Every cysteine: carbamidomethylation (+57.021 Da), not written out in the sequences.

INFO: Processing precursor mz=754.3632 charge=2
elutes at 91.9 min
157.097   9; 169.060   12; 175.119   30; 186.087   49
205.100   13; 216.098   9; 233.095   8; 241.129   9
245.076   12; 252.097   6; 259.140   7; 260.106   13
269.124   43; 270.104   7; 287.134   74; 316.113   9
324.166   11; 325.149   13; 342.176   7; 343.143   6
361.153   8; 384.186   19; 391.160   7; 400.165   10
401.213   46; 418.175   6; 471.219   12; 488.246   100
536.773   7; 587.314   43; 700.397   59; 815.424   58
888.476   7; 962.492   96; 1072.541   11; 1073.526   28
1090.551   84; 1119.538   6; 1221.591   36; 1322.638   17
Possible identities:
1. ANTMQFDLVSPER (0.99)
Chemical formula: C64H102N18O22S
Precursor mass error: -1.2 ppm
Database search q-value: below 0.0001
Source protein: ATP synthase epsilon chain (atpC, Q5LNP2)
Fragment ions:
169.060  b2-NH3
175.119  y1
186.087  b2
205.100  int TM-CO
216.098  int NT
233.095  int TM
259.140  a3
260.106  int MQ
269.124  b3-H2O
270.104  b3-NH3
287.134  b3
343.143  int TMQ-H2O
361.153  int TMQ
384.186  y3-NH3
391.160  int QFD
400.165  b4-H2O
401.213  y3
418.175  b4
471.219  y4-NH3
488.246  y4
536.773  y9-H2O++
587.314  y5
700.397  y6
815.424  y7
962.492  y8
1072.541  y9-H2O
1073.526  y9-NH3
1090.551  y9
1221.591  y10
1322.638  y11

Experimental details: Species listed for the study: Alteromonas macleodii and Ruegeria pomeroyi DSS-3. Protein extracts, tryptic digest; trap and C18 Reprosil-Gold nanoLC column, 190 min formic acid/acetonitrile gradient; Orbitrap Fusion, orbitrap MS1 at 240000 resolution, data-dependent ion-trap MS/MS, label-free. The protease here was trypsin. Analysis was carried out on Orbitrap Fusion.